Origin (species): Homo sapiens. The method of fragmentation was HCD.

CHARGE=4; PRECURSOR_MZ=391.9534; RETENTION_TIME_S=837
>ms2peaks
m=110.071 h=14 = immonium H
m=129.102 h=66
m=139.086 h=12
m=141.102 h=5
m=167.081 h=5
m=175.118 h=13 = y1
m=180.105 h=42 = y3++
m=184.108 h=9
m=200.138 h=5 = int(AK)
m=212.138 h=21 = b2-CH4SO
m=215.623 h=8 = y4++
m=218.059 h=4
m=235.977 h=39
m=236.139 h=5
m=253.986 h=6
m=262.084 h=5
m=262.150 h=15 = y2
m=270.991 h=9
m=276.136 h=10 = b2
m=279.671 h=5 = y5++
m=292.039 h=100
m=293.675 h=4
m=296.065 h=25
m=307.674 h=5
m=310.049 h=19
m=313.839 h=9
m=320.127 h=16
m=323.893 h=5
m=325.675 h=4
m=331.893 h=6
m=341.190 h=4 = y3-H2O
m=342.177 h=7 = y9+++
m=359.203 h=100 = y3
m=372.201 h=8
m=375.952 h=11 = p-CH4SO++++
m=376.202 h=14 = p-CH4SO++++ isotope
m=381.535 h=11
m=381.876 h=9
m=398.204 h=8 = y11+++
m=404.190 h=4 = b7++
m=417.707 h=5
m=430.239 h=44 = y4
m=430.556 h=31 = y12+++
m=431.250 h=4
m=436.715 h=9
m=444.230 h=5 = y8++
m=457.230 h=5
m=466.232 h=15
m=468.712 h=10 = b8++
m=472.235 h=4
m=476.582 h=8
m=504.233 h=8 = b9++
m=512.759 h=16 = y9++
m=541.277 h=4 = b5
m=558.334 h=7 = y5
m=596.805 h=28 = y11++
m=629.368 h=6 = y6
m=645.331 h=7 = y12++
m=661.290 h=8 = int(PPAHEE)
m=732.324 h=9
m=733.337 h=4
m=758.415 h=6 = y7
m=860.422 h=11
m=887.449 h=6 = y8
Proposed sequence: M(ox)KPPAHEEAKAPSR
Confidence: 99%
Modifications: oxidation on M1
Monoisotopic mass: 1563.7828 Da
Error: +1.1 ppm
Intensity explained: 50%
Bond coverage: 11 of 13
Source protein: Vigilin (HDLBP, Q00341)
Taxon: Homo sapiens
Observed mass: 1563.784 Da